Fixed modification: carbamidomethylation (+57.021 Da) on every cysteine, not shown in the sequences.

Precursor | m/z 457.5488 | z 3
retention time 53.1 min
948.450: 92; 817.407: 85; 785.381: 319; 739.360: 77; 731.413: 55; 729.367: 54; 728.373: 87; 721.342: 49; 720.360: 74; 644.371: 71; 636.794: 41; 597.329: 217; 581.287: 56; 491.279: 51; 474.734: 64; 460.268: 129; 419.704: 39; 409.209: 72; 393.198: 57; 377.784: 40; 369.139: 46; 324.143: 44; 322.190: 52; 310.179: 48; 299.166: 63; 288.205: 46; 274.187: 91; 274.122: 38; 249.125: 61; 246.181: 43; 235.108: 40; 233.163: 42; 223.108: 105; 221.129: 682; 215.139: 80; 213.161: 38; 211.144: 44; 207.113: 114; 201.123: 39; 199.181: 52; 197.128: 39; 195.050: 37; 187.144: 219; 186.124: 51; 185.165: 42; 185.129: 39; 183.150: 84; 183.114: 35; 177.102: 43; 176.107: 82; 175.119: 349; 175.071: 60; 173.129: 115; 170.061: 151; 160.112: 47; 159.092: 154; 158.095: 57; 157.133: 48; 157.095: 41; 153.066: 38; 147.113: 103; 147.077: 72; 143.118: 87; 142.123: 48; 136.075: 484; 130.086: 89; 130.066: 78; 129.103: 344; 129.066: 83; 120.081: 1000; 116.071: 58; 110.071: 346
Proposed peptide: TFSSYGMHWVR (99%)
Monoisotopic mass: 1369.6237 Da | Precursor mass error: +0.6 ppm | Cleavages seen: 8 of 10 | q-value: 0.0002 | Termini: one end was not made by the enzyme
Peak assignments: 110.071 immonium H; 120.081 immonium F; 136.075 immonium Y; 147.077 int. SS-CO; 158.095 y1-NH3; 159.092 immonium W; 175.071 int. SS; 175.119 y1; 207.113 int. FS-CO; 221.129 a2; 235.108 int. FS; 249.125 b2; 274.187 y2; 299.166 y4^2; 324.143 int. HW; 393.198 y6^2; 460.268 y3; 474.734 y7^2; 597.329 y4; 728.373 y5; 785.381 y6; 948.450 y7

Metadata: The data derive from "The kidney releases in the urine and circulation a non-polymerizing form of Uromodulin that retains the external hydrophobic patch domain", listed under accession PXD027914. Source species: Homo sapiens. Experimental condition: material: urine; method: Orbitrap Exploris 480, FAIMS 3 compensation voltages, 180 min gradient. Protein digestion was performed with trypsin. Note that fragmentation was by HCD.